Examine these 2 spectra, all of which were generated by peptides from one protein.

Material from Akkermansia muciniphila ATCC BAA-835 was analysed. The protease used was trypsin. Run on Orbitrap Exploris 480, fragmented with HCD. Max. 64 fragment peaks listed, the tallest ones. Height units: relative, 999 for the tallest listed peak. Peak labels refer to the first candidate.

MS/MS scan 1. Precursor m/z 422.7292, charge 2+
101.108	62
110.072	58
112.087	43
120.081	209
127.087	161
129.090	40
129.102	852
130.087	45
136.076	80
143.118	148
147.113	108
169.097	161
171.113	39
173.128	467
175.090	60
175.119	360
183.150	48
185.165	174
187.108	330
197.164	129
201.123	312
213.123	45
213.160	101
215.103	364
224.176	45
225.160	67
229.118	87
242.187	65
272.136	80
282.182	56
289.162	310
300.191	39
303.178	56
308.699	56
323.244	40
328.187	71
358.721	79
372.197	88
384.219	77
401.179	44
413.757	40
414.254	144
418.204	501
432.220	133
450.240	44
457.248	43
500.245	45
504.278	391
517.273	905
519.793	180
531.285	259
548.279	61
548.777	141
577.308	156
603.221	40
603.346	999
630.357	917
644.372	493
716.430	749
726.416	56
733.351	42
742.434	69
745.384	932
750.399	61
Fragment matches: 175.119 = y_1 +R, 289.162 = y_2 +N, 418.204 = y_3 +E, 517.273 = y_4 +V, 630.357 = y_5 +I, 745.384 = y_6 +D, 215.103 = b_2 +VD, 328.187 = b_3 +I, 272.136 = y_2-17, 401.179 = y_3-17, 500.245 = y_4-17, 187.108 = a_2, 300.191 = a_3, 112.087 = imm(R-17)
Candidate sequences:
#1 VDIVENR	99%

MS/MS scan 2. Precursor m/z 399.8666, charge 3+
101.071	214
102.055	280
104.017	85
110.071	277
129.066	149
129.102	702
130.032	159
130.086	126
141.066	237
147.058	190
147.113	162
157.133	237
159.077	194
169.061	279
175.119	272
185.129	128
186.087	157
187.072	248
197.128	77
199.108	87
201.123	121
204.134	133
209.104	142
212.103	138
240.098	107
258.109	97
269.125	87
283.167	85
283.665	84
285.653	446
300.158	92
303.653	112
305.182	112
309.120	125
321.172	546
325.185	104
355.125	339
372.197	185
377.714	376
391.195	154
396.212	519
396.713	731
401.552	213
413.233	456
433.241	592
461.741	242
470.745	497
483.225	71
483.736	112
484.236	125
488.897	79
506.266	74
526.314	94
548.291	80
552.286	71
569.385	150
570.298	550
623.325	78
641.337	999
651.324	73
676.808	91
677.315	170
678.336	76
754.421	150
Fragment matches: 147.113 = y_1 +K, 204.134 = y_2 +G, 305.182 = y_3 +T, 433.241 = y_5 +GA, 570.298 = y_6 +H, 285.653 = y_6^2, 641.337 = y_7 +A, 321.172 = y_7^2, 754.421 = y_8 +I, 377.714 = y_8^2, 413.233 = y_9^2 +A, 470.745 = y_10^2 +D, 506.266 = y_11^2 +A, 187.072 = b_2 +EG, 258.109 = b_3 +A, 129.102 = y_1-18, 130.086 = y_1-17, 552.286 = y_6-18, 623.325 = y_7-18, 461.741 = y_10-18^2, 169.061 = b_2-18, 240.098 = b_3-18, 355.125 = b_4-18, 102.055 = a_1, 159.077 = a_2, 101.071 = internal-GA-28, 129.066 = internal-GA, 157.133 = internal-AI-28, 185.129 = internal-AI, 209.104 = internal-AH, 300.158 = internal-DAI, 110.071 = imm(H)
Candidate sequences:
#1 EGADAIAHGATGK	99%

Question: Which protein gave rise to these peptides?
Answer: Argininosuccinate synthase (argG, B2UP27).

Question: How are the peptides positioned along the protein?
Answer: EGADAIAHGATGK (106-118), VDIVENR (283-289).

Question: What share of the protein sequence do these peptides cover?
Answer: 20 of 430 residues (5%).